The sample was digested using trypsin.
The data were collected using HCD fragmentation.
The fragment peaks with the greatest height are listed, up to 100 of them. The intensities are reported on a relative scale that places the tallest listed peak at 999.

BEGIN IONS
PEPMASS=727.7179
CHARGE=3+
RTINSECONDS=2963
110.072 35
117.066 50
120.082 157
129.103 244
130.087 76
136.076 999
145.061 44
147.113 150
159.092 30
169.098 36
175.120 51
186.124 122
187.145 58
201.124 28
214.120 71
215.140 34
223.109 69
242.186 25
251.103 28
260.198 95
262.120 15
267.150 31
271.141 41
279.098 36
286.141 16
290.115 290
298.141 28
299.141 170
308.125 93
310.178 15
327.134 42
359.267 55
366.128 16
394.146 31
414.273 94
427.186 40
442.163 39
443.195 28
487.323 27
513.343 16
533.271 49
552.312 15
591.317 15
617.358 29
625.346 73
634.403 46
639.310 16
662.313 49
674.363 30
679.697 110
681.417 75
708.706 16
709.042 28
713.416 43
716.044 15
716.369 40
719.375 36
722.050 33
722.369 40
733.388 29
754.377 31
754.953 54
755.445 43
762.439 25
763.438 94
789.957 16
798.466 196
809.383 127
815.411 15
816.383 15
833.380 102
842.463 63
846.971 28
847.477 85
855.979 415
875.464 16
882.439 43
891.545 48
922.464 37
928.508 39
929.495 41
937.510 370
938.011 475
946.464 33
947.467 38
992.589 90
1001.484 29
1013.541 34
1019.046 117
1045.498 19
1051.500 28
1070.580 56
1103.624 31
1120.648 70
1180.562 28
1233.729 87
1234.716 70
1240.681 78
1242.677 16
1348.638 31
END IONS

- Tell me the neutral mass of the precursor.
  Neutral mass: 2180.132 Da; formula: (m/z − 1.00728) × 3.

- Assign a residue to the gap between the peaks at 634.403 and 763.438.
  The separation is 129.035, consistent with glutamate (E) at residue mass 129.043.

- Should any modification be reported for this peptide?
  Modifications to report: none.

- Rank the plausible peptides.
  GSYYDSFKLQTKEFQVLK (0.99)

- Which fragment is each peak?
  147.113: y1+ | 260.198: y2+ | 359.267: y3+ | 487.323: y4+ | 634.403: y5+ | 763.438: y6+ | 891.545: y7+ | 992.589: y8+ | 1120.648: y9+ | 1233.729: y10+ | 617.358: y10++ | 681.417: y11++ | 754.953: y12++ | 798.466: y13++ | 855.979: y14++ | 937.510: y15++ | 625.346: y15+++ | 1019.046: y16++ | 679.697: y16+++ | 708.706: y17+++ | 145.061: b2+ | 308.125: b3+ | 129.103: y1-H2O+ | 130.087: y1-NH3+ | 242.186: y2-H2O+ | 1103.624: y9-NH3+ | 552.312: y9-NH3++ | 789.957: y13-NH3++ | 846.971: y14-H2O++ | 847.477: y14-NH3++ | 928.508: y15-H2O++ | 290.115: b3-H2O+ | 117.066: a2+ | 722.050: p-NH3+++ | 223.109: SY-CO internal | 251.103: SY internal | 279.098: YD internal | 299.141: YY-CO internal | 327.134: YY internal | 366.128: YDS internal | 442.163: YYD internal | 533.271: KEFQ internal | 120.082: imm. F | 136.076: imm. Y | 709.042: y17+++ isotope | 938.011: y15++ isotope